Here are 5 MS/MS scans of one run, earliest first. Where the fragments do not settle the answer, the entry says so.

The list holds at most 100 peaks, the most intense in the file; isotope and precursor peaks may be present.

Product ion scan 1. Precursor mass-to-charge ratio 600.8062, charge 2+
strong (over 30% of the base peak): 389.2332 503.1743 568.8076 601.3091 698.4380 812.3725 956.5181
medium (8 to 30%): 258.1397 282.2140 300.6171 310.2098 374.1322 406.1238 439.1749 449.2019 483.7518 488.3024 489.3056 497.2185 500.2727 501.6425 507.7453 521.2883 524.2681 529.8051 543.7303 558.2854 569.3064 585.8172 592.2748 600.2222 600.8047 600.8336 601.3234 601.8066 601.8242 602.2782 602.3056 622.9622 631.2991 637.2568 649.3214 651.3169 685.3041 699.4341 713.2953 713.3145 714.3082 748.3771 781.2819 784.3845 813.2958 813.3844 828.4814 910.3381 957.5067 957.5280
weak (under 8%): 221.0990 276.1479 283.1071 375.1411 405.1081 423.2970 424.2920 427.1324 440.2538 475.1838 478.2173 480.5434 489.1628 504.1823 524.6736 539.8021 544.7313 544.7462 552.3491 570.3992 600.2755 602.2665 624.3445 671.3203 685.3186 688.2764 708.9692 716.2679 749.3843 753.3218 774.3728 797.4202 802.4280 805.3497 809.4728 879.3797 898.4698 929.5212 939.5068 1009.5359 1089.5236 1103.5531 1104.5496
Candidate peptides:
1. PM[Oxidation]EEPLVIEK (secure, 99%)
Modifications: oxidation on M2 | Precursor mass error: -10.8 ppm
Assigned peaks: 258.1397 y2-H2O, 276.1479 y2, 310.2098 internal-PLV, 374.1322 b3, 389.2332 y3, 406.1238 internal-M[Oxidation]EE, 439.1749 b4-CH4SO, 475.1838 a4, 488.3024 y4, 503.1743 b4, 504.1823 b4 iso1, 568.8076 precursor-CH4SO 2+, 569.3064 precursor-CH4SO 2+ iso1, 600.8047 precursor 2+, 685.3186 a6, 698.4380 y6, 713.3145 b6, 748.3771 b7-CH4SO, 749.3843 b7-CH4SO iso1, 784.3845 a7, 809.4728 y7-H2O, 812.3725 b7, 939.5068 y8-NH3, 956.5181 y8, 957.5280 y8 iso1, 1103.5531 y9, 1104.5496 y9 iso1

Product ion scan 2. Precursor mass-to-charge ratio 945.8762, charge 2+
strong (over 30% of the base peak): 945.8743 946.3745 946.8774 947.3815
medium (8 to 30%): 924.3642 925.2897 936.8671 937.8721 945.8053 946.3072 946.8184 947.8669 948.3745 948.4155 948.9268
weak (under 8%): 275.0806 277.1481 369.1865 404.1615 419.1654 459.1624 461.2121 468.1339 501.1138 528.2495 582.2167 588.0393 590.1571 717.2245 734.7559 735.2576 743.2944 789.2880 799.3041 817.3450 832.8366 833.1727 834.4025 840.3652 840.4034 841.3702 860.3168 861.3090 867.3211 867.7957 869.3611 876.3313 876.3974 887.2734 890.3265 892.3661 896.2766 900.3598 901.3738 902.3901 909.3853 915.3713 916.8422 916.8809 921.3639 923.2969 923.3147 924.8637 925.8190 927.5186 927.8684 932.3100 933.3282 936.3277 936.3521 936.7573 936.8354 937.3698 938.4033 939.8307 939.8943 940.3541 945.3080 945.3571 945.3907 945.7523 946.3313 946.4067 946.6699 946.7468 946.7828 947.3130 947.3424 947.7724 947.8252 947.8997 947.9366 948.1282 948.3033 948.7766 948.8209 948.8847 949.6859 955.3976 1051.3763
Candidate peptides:
1. PNSC[Carbamidomethyl]NTDFDC[Carbamidomethyl]QEYLK (uncertain, 45%)
Assigned peaks: 459.1624 b4, 789.2880 b7, 840.4034 y6, 936.3521 b8, 936.8671 precursor-H2O 2+, 937.3698 precursor-H2O 2+ iso1, 937.8721 precursor-H2O 2+ iso2, 938.4033 y7-NH3, 1051.3763 b9

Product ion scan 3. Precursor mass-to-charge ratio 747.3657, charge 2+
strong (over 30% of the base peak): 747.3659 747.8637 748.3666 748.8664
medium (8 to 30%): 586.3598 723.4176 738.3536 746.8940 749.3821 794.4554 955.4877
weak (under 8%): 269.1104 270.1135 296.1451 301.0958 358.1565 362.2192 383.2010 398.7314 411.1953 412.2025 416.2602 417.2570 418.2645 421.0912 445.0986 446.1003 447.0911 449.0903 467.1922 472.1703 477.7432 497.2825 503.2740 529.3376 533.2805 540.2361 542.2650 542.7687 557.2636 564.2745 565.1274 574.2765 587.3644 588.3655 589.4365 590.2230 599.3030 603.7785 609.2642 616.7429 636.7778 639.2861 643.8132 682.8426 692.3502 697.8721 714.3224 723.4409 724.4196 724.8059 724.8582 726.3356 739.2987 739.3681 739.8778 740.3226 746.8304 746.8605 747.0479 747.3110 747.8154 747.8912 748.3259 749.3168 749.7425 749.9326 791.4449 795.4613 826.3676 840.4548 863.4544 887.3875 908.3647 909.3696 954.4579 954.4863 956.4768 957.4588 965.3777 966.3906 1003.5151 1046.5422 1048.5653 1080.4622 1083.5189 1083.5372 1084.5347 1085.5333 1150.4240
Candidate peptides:
1. [Glu->pyro-Glu]-EWIEC[Carbamidomethyl]AHGIGAIR (uncertain, 60%)
Assigned peaks: 362.2192 y7 2+, 383.2010 a3, 411.1953 b3, 412.2025 b3 iso1, 416.2602 y4, 477.7432 y9 2+, 529.3376 y5, 540.2361 b4, 542.2650 y10 2+, 542.7687 y10 2+ iso1, 586.3598 y6, 587.3644 y6 iso1, 588.3655 y6 iso2, 603.7785 b11 2+, 682.8426 y12-H2O 2+, 723.4176 y7, 724.4196 y7 iso1, 738.3536 precursor-H2O 2+, 747.3659 precursor 2+, 747.8637 precursor 2+ iso1, 748.3666 precursor 2+ iso2, 748.8664 precursor 2+ iso3, 794.4554 y8, 795.4613 y8 iso1, 908.3647 b7, 909.3696 b7 iso1, 954.4863 y9, 965.3777 b8, 1083.5372 y10

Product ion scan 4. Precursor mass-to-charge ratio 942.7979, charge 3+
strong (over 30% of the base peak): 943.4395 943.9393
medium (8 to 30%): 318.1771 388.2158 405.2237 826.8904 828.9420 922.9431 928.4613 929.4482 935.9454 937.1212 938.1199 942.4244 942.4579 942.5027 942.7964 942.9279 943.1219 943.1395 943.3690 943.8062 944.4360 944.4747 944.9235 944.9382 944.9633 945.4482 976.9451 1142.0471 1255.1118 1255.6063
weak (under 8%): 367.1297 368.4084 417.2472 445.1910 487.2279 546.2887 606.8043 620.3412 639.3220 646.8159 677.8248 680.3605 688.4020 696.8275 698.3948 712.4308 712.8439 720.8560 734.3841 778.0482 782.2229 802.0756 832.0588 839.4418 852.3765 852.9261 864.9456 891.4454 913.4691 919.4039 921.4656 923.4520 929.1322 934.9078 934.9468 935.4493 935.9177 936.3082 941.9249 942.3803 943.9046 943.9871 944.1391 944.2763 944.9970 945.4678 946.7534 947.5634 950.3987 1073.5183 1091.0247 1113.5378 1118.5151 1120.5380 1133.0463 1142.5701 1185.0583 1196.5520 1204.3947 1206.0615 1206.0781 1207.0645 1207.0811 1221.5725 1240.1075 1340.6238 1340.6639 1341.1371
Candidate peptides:
1. FGIVEGLM[Oxidation]TTVHSYTATQKTVDGPSK[Carbamyl] (outside chance, 20%)
2. FGIVEGLM[Oxidation]TTVHSYTATQK[Carbamyl]TVDGPSK (outside chance, 5%)
Too few site-determining ions to place the modification firmly.
Assigned peaks for the leading candidate: 318.1771 b3, 417.2472 b4, 546.2887 b5, 698.3948 b7-H2O, 826.8904 b15 2+, 921.4656 precursor-CH4SO 3+, 922.9431 y17-H2O 2+, 923.4520 y17-H2O 2+ iso1, 937.1212 precursor-NH3 3+, 942.7964 precursor 3+, 1196.5520 y22-H2O 2+, 1255.1118 y23 2+, 1255.6063 y23 2+ iso1

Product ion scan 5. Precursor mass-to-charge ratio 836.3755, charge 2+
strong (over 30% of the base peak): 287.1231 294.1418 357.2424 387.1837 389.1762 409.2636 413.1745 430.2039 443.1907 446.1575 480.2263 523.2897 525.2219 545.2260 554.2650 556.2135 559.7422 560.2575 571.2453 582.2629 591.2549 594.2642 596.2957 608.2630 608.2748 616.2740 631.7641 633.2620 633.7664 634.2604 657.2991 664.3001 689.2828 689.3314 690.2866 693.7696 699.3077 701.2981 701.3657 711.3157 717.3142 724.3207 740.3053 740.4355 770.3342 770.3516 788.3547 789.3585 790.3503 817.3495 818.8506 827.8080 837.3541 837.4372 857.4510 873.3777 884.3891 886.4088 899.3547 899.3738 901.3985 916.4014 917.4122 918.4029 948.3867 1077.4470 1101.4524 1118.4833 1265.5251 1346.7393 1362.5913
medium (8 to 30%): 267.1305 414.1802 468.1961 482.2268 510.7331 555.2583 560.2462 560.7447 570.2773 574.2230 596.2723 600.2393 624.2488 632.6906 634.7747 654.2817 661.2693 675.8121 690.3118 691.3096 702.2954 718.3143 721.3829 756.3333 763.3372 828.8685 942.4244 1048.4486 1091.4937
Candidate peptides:
1. VAMQDATAQMAM[Oxidation]LQF (probable, 95%)
Modifications: oxidation on M12 | Precursor mass error: -6.1 ppm
Assigned peaks: 294.1418 y2, 413.1745 b4-NH3, 430.2039 b4, 545.2260 b5, 554.2650 y4, 608.2748 y5-NH3, 616.2740 b6, 699.3077 b7-H2O, 717.3142 b7, 718.3143 b7 iso1, 756.3333 y6, 770.3516 b8-H2O, 788.3547 b8, 884.3891 y7, 899.3738 b9-NH3, 916.4014 b9, 917.4122 b9 iso1, 1101.4524 b11-NH3, 1118.4833 b11, 1265.5251 b12

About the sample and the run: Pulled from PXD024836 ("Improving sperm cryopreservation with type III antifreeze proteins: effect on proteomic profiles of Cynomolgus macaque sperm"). Digest: trypsin. Acquired on timsTOF Pro.